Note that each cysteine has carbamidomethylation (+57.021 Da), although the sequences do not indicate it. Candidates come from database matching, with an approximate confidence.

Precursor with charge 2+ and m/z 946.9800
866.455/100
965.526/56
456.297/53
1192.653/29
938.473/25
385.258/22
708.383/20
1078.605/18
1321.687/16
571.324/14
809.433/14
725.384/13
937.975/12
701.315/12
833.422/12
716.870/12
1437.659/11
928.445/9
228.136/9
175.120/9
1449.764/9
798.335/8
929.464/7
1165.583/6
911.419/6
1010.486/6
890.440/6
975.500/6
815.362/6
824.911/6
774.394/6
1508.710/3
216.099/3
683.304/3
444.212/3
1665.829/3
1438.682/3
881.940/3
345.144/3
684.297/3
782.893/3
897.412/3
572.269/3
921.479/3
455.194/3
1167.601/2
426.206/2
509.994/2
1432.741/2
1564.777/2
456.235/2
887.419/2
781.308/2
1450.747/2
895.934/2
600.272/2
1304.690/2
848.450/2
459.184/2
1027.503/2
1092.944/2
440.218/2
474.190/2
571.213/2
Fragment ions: 175.120: y1 +R | 385.258: y3 +PI | 456.297: y4 +A | 571.324: y5 +D | 708.383: y6 +H | 809.433: y7 +T | 866.455: y8 +G | 965.526: y9 +V | 1078.605: y10 +L | 1192.653: y11 +N | 1321.687: y12 +E | 1449.764: y13 +Q | 725.384: y13++ | 1564.777: y14 +D | 782.893: y14++ | 1665.829: y15 +T | 833.422: y15++ | 890.440: y16++ +N | 228.136: b2 +LN | 444.212: b4 +TD | 572.269: b5 +Q | 701.315: b6 +E | 815.362: b7 +N | 928.445: b8 +L | 1027.503: b9 +V | 1437.659: b13 | 1508.710: b14 +A | 848.450: y8-H2O | 1432.741: y13-NH3 | 716.870: y13-NH3++ | 824.911: y15-NH3++ | 426.206: b4-H2O | 683.304: b6-H2O | 684.297: b6-NH3 | 798.335: b7-NH3 | 911.419: b8-NH3 | 1010.486: b9-NH3 | 937.975: prec-H2O++ | 938.473: prec-NH3++ | 216.099: internal NT | 345.144: internal TDQ | 459.184: internal NTDQ
Peptide matches:
1. LNTDQENLVGTHDAPIR: 99%
Modifications: none
Chemical formula: C79H129N25O29
Share of listed intensity explained: 89%
Bond coverage: 15 of 16
Stretches of unproven order: P15-I16

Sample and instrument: Taxon: Homo sapiens. The peptide ions were fragmented by HCD.